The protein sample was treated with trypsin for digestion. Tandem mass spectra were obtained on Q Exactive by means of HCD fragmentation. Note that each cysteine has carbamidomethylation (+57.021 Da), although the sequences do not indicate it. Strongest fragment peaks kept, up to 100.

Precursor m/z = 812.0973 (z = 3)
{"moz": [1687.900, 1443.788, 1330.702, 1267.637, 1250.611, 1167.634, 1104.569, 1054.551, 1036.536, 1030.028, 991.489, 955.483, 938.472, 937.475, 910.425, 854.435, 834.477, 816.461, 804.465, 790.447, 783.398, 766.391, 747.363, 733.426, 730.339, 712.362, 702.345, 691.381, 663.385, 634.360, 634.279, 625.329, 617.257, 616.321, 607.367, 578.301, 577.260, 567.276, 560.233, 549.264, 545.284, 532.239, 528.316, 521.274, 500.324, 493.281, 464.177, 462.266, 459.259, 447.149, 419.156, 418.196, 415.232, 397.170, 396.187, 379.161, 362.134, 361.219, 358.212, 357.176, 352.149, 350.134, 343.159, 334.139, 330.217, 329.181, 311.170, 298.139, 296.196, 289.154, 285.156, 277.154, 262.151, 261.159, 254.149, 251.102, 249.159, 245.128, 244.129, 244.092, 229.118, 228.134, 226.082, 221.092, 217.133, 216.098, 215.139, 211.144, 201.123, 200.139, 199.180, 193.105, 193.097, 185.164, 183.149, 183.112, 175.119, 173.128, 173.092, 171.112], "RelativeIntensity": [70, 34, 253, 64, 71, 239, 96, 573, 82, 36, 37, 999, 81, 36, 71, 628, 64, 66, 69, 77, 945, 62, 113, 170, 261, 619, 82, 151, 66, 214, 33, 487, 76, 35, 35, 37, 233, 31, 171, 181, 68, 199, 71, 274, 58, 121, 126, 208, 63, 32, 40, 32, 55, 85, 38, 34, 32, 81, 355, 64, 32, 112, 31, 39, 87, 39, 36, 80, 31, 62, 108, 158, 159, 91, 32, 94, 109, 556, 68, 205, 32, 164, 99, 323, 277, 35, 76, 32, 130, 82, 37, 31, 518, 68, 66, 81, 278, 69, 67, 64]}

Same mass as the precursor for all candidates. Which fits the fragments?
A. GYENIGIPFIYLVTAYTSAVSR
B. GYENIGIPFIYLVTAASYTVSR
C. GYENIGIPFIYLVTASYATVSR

GYENIGIPFIYLVTAASYTVSR (B). Matched b and y ions per candidate: 20 for A, 23 for B and 21 for C.

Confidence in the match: high, 99%
Ions assigned:
ion	m/z
int(IG)	171.112
int(TA)	173.092
int(VT-CO)	173.128
y1	175.119
int(VT-H2O)	183.112
int(IP-CO)	183.149
a2	193.097
int(NI-CO)	200.139
int(VT)	201.123
int(IP)	211.144
int(EN-CO)	216.098
int(PF-CO)	217.133
b2	221.092
int(EN-H2O)	226.082
int(NI)	228.134
int(EN)	244.092
int(TAA)	244.129
int(PF)	245.128
int(IY-CO)	249.159
int(SY)	251.102
int(FI)	261.159
y2	262.151
int(IY)	277.154
int(NIG)	285.156
int(SYT-H2O)	334.139
b3	350.134
int(SYT)	352.149
int(ENI)	357.176
int(IPF)	358.212
y3	361.219
int(GIPF)	415.232
b4-NH3	447.149
y4	462.266
b4	464.177
int(PFIY)	521.274
a5	549.264
b5-NH3	560.233
b5	577.260
b6-NH3	617.257
y5	625.329
b6	634.279
int(PFIYL)	634.360
y6	712.362
b7-NH3	730.339
int(PFIYLV)	733.426
b7	747.363
y7	783.398
y8	854.435
y9-H2O	937.475
y9	955.483
b9	991.489
y10-H2O	1036.536
y10	1054.551
b10	1104.569
y11	1167.634
b11-NH3	1250.611
b11	1267.637
y12	1330.702
y13	1443.788
y15	1687.900